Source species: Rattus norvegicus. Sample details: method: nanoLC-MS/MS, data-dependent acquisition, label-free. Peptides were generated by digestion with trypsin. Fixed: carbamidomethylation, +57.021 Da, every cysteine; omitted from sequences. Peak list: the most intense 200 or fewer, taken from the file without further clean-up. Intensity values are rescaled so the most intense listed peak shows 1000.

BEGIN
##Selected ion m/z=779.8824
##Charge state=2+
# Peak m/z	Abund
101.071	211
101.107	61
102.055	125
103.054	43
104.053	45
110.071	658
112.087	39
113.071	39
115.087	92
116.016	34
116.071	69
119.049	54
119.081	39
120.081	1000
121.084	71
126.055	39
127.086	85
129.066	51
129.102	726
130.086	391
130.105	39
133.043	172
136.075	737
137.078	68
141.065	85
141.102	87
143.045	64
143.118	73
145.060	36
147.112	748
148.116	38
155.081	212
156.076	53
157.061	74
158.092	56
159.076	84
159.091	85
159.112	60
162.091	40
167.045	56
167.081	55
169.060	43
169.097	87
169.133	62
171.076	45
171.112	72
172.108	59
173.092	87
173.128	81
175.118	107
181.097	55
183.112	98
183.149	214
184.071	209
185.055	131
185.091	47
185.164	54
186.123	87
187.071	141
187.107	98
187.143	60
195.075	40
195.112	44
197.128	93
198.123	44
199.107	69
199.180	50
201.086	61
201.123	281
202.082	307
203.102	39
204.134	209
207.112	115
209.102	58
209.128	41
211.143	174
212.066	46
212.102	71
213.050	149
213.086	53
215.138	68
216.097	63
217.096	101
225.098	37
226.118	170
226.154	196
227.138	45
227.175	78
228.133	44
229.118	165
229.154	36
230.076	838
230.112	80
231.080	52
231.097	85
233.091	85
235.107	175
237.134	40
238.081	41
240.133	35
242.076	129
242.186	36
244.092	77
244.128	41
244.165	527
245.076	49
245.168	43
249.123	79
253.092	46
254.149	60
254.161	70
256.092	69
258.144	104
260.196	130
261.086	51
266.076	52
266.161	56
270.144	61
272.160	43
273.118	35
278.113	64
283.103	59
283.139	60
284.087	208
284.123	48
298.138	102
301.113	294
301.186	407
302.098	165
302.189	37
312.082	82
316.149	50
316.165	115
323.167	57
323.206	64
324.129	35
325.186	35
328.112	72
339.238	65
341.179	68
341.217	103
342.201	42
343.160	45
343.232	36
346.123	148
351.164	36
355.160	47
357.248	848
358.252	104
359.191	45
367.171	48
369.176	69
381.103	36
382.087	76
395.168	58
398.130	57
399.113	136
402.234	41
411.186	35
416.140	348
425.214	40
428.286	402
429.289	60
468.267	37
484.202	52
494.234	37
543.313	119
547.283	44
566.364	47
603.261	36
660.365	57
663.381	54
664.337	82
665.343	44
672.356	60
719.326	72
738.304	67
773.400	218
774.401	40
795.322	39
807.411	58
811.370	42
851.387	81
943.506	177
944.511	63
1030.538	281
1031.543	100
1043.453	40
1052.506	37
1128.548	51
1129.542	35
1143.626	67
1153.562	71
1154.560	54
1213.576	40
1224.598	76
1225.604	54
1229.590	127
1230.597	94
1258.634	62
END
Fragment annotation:
147.11,y1
260.20,y2
357.25,y3
428.29,y4
543.31,y5
672.36,y6
773.40,y7
943.51,y9
1030.54,y10
1143.63,y11
230.08,b2
301.11,b3
416.14,b4
129.10,y1-H2O
130.09,y1-NH3
242.19,y2-H2O
339.24,y3-H2O
212.07,b2-H2O
213.05,b2-NH3
283.10,b3-H2O
284.09,b3-NH3
398.13,b4-H2O
399.11,b4-NH3
202.08,a2
273.12,a3
240.13,int LSG-H2O
254.15,int GIT-H2O
258.14,int LSG
272.16,int GIT
284.12,int DAP
298.14,int DLS-H2O
302.10,int DAD
316.15,int DLS
328.11,int TED-H2O
346.12,int TED
359.19,int SGIT
101.11,Imm-K
102.06,Imm-E
130.11,y1-H2O+i
148.12,y1+i
231.08,b2+i
358.25,y3+i
429.29,y4+i
774.40,y7+i
944.51,y9+i
1031.54,y10+i
Peptide matches:
#1 NDADLSGITEDAPLK (99%)
PTMs: none
Formula: C65H107N17O27
Bonds covered: 12 of 14
Specificity: one end was not made by the enzyme
Residues whose order the peaks leave open: N1-D2, G7-I8